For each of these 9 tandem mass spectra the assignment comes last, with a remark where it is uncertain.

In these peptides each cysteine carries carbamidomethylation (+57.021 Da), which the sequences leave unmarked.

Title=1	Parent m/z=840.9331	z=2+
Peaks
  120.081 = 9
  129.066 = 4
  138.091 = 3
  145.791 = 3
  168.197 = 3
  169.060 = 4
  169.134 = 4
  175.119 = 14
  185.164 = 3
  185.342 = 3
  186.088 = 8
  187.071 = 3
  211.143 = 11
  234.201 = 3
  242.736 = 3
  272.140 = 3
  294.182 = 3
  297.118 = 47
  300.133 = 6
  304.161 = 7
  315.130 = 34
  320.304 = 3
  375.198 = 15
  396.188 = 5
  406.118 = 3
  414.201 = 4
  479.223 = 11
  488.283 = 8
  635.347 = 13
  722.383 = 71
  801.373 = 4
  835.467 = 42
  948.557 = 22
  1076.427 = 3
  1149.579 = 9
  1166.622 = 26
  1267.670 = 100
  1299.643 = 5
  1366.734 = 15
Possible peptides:
* EGQVTW(diox)LISFIAER (0.90)
Chemical formula: C76H117N19O24
Monoisotopic mass: 1679.8519 Da
Precursor mass error: -0.1 ppm
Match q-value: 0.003
Ions assigned: 120.081 immonium F | 169.060 b2-H2O | 175.119 y1 | 186.088 internal GQ | 187.071 b2 | 297.118 b3-H2O | 304.161 y2 | 315.130 b3 | 375.198 y3 | 396.188 b4-H2O | 414.201 b4 | 488.283 y4 | 635.347 y5 | 722.383 y6 | 835.467 y7 | 948.557 y8 | 1166.622 y9 | 1267.670 y10 | 1366.734 y11

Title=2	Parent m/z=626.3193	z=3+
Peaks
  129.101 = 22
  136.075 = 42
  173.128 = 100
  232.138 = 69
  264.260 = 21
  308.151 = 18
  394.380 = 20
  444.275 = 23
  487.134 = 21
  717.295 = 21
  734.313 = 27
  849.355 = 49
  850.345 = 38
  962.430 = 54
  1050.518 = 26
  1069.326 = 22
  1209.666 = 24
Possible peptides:
* ITTVTVAGTAIDCLNN(deam)GR (0.60)
* something else (0.40)
Ions assigned: 232.138 y2 | 717.295 y6-NH3 | 734.313 y6 | 849.355 y7 | 962.430 y8

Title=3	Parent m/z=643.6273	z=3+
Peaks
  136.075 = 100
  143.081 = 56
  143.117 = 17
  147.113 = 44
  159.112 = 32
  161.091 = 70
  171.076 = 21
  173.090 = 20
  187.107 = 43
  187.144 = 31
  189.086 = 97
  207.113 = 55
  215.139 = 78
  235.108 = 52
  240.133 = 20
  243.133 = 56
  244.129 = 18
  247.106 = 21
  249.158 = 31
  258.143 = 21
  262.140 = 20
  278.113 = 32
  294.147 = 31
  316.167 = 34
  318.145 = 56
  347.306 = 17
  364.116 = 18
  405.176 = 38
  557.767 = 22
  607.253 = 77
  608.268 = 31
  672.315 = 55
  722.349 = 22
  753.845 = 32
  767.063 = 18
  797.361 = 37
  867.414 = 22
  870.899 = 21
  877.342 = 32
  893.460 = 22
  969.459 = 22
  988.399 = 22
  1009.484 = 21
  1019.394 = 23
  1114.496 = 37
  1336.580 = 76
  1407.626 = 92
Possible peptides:
* STFSVAGTSTLHDW(ox)EM(ox)K (0.60)
* STFSVAGTSTLH(ox)DWEM(ox)K (0.10)
* something else (0.30)
Ions assigned, assuming the first: 147.113 y1 | 161.091 a2 | 171.076 b2-H2O | 189.086 b2 | 240.133 internal SVA-H2O | 258.143 internal SVA | 294.147 y2 | 318.145 b3-H2O | 405.176 b4-H2O | 607.253 y4-H2O | 753.845 b14²⁺ | 797.361 y14²⁺ | 870.899 y15²⁺ | 877.342 y6 | 1336.580 y11 | 1407.626 y12

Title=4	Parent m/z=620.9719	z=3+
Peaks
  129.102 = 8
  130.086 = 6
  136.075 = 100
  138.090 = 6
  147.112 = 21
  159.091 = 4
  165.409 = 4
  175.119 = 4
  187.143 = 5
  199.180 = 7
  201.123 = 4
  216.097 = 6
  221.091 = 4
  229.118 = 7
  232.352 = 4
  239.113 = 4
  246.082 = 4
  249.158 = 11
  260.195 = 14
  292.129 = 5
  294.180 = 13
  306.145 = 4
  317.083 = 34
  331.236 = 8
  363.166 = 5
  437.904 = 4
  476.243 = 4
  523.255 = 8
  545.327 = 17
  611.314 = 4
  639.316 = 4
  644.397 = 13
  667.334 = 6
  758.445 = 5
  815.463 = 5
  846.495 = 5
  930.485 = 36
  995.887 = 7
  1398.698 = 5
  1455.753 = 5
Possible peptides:
* YLGYAAYEN(deam)GNVDVAIK (0.90)
Chemical formula: C85H125N19O28
Monoisotopic mass: 1859.8941 Da
Precursor mass error: -0.1 ppm
Ions assigned: 129.102 y1-H2O | 130.086 y1-NH3 | 136.075 immonium Y | 147.112 y1 | 221.091 internal GY | 249.158 a2 | 260.195 y2 | 292.129 internal GYA | 306.145 internal YAA | 331.236 y3 | 363.166 internal GYAA | 545.327 y5 | 611.314 a6 | 639.316 b6 | 644.397 y6 | 758.445 y7 | 815.463 y8 | 930.485 y9

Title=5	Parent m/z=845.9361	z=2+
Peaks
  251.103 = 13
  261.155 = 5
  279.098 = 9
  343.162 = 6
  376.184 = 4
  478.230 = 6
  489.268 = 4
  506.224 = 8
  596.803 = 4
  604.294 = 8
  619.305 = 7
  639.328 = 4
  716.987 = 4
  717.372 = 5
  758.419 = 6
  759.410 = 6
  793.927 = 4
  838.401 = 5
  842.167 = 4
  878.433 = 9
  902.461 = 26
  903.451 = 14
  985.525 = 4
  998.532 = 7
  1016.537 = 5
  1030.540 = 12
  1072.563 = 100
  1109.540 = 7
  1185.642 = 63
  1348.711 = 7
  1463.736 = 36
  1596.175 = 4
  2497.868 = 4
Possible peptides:
* NLN(deam)YIGLGQLDLDNK (0.95)
Chemical formula: C74H119N19O26
Monoisotopic mass: 1689.8574 Da
Precursor mass error: +0.2 ppm
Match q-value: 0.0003
Ions assigned: 251.103 internal N(deam)Y-CO | 261.155 y2 | 279.098 internal N(deam)Y | 343.162 b3 | 376.184 y3 | 478.230 a4 | 489.268 y4 | 506.224 b4 | 604.294 y5 | 619.305 b5 | 717.372 y6 | 902.461 y8 | 1072.563 y10 | 1185.642 y11 | 1348.711 y12 | 1463.736 y13

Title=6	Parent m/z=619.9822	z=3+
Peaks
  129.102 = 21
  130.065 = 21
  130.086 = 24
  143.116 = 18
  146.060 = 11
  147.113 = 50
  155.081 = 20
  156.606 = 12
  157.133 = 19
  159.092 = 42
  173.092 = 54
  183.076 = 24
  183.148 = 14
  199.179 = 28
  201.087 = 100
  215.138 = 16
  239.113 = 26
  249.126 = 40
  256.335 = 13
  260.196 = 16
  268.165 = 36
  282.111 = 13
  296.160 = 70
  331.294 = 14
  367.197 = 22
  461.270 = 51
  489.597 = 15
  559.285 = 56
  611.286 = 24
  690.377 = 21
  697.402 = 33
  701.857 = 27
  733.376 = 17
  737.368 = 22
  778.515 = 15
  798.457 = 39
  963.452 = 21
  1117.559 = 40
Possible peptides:
* EAIAADGLTW(diox)THVSNLK (0.90)
Chemical formula: C81H128N22O28
Monoisotopic mass: 1856.9268 Da
Precursor mass error: -1.1 ppm
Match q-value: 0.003
Taxon: Flavobacterium johnsoniae
Ions assigned: 129.102 y1-H2O | 130.086 y1-NH3 | 147.113 y1 | 159.092 immonium W | 173.092 a2 | 183.076 b2-H2O | 201.087 b2 | 215.138 internal LT | 239.113 internal TH | 260.196 y2 | 296.160 b3-H2O | 367.197 b4-H2O | 461.270 y4 | 559.285 y9²⁺ | 697.402 y6 | 701.857 y12²⁺ | 737.368 y13²⁺ | 798.457 y7 | 1117.559 y9

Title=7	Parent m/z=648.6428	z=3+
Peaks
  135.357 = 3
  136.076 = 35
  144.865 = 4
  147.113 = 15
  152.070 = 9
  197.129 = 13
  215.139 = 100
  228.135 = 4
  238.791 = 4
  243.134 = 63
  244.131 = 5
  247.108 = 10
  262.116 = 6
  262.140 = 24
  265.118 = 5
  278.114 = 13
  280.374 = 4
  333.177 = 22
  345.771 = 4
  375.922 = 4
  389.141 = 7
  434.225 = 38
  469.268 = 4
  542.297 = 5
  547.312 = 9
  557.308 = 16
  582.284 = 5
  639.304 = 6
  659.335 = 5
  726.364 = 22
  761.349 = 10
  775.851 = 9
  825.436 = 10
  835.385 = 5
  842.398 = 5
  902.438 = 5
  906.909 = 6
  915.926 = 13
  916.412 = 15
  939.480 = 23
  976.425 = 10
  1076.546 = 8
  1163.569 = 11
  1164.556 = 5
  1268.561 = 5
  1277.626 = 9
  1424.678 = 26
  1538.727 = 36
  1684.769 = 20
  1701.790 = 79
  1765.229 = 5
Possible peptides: no reliable match

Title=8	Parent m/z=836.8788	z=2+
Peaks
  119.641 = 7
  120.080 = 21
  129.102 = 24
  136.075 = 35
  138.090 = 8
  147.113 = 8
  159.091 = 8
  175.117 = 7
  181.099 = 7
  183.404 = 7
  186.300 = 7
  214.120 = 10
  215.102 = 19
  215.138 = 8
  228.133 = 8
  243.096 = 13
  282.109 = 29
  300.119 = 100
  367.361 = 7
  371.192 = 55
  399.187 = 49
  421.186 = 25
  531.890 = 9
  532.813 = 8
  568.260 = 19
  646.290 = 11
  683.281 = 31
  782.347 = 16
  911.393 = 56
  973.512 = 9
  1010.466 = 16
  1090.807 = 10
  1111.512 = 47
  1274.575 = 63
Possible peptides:
* (+26)-ESGVYTVEVDFGGCK (0.90)
Monoisotopic mass: 1671.7450 Da
Precursor mass error: -1.2 ppm
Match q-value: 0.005
Taxon: Flavobacterium johnsoniae
Ions assigned: 120.080 immonium F | 129.102 y1-H2O | 136.075 immonium Y | 147.113 y1 | 215.102 a2 | 243.096 b2 | 282.109 b3-H2O | 300.119 b3 | 371.192 a4 | 399.187 b4 | 421.186 y4 | 568.260 y5 | 683.281 y6 | 782.347 y7 | 911.393 y8 | 1010.466 y9 | 1111.512 y10 | 1274.575 y11

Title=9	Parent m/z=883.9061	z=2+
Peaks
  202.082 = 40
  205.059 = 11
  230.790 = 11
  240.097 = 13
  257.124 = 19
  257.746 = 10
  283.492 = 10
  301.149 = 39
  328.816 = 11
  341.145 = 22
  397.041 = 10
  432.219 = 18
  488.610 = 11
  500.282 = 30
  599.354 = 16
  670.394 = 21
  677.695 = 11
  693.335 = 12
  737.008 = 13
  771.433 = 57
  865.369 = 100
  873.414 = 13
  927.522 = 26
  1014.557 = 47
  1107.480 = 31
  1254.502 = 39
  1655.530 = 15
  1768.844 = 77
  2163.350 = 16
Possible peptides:
* SNVLVM(ox)GTCEIN(deam)GEAR (0.45)
* something else (0.55)
Ions assigned: 202.082 b2 | 301.149 b3 | 432.219 y4 | 1107.480 b10 | 1254.502 y11

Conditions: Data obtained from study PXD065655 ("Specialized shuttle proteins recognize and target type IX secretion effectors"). Source organism: Flavobacterium johnsoniae. The protease here was trypsin. The instrument in this experiment was Q Exactive Plus. The software merged each recognised isotope cluster into one peak at charge 1.